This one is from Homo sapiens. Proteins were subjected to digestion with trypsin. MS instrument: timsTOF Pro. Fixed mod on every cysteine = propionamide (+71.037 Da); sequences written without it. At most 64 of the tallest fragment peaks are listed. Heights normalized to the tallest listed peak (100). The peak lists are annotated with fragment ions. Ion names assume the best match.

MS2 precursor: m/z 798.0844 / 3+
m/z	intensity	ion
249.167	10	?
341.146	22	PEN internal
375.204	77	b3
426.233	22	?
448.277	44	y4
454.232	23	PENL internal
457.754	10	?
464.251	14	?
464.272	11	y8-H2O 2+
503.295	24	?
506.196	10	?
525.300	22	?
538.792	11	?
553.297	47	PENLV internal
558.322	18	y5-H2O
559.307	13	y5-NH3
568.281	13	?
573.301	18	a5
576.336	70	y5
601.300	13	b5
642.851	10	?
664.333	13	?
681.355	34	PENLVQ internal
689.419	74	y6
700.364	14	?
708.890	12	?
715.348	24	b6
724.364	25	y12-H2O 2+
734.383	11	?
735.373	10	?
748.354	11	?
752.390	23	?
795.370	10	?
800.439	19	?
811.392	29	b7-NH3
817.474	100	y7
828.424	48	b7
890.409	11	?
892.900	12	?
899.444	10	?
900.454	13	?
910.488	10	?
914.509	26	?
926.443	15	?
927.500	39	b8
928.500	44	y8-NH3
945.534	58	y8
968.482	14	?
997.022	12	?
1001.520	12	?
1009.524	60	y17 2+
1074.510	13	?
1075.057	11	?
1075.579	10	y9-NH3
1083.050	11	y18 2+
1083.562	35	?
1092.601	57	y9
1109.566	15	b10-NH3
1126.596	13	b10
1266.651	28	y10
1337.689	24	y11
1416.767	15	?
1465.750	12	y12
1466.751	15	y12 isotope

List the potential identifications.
{"NLFPENLVQACFQQIQTVTK": "99%"}